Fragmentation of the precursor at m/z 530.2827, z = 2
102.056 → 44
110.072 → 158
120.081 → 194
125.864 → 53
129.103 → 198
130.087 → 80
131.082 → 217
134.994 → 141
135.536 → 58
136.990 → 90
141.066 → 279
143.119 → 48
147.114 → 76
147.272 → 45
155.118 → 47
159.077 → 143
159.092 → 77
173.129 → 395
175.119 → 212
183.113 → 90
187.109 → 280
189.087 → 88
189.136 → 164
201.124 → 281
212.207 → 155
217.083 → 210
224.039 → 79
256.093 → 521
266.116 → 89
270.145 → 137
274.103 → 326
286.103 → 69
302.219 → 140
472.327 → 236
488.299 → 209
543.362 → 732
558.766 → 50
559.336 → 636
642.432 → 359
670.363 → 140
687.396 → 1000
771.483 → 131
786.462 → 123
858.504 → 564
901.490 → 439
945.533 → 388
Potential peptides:
1. GTDVQAWIR[+14.0157] (prob. 85%)
Modifications: methylation on R9
Mass error: -0.0 ppm
Matched intensity: 46%
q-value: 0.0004
Species: Gallus gallus
Neutral mass: 1058.551 Da
Matched peaks: 189.136 [y1], 302.219 [y2], 488.299 [y3], 559.336 [y4], 687.396 [y5], 786.462 [y6], 901.490 [y7], 159.077 [b2], 274.103 [b3], 670.363 [y5-NH3], 141.066 [b2-H2O], 256.093 [b3-H2O], 131.082 [a2], 189.087 [TD-CO internal], 217.083 [TD internal], 159.092 [imm. W]

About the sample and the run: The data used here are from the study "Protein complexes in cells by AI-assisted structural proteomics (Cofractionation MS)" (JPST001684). Sample from Bacillus subtilis subsp. subtilis str. 168. Recorded for this sample: strain: 168. Peptides were generated by digestion with trypsin. Spectrometer: Q Exactive.